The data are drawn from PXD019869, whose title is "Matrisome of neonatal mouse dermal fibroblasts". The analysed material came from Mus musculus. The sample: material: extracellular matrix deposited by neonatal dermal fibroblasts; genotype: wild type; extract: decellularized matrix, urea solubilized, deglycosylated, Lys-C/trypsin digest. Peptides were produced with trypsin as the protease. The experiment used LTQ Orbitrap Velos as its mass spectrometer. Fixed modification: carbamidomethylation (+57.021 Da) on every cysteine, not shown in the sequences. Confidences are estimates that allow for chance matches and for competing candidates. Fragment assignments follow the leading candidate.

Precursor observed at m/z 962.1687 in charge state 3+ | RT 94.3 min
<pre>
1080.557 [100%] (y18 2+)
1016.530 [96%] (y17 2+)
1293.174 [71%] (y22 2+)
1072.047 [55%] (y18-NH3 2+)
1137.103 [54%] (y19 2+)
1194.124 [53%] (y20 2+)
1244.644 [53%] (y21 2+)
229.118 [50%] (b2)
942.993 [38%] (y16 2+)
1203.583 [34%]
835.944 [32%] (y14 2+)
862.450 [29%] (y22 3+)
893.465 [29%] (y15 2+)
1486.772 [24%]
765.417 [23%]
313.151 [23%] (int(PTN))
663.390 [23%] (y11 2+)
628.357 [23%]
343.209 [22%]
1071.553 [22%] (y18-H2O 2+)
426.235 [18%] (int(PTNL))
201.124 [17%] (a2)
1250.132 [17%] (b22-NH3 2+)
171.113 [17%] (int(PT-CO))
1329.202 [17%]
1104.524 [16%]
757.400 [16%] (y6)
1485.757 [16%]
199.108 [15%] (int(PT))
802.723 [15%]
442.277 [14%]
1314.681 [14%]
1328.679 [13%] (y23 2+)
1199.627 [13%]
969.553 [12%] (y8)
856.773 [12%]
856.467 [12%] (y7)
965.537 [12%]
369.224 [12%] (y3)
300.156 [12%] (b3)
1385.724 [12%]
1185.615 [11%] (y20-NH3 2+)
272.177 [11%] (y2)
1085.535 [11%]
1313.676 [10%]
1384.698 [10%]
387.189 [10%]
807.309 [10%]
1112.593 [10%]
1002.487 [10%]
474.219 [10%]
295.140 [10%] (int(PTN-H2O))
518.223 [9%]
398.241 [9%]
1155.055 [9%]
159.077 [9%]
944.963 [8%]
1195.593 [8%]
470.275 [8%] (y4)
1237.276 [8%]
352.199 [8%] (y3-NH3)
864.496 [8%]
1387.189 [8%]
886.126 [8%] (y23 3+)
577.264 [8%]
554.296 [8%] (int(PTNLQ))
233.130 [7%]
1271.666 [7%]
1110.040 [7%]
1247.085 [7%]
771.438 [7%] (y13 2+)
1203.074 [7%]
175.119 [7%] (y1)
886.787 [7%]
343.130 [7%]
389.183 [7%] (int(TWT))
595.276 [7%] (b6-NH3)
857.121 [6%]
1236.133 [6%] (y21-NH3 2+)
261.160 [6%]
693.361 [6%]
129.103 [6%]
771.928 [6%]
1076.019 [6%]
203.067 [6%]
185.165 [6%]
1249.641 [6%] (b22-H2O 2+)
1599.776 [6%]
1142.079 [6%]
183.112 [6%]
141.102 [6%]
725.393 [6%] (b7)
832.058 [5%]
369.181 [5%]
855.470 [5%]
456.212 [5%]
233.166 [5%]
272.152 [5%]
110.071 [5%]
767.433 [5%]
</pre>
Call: LDAPTNLQFVN(+0.98)ETDRTVLVTWTPPR (confidence 0.98)
Calculated mass: 2883.4767 Da
Explained intensity: 63%
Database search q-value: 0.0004
Protein: Fibronectin (Fn1, P11276)
Residues: 996-1020
Order taken from the database: L1-D2, T13-D14, R15-V17, T20-W21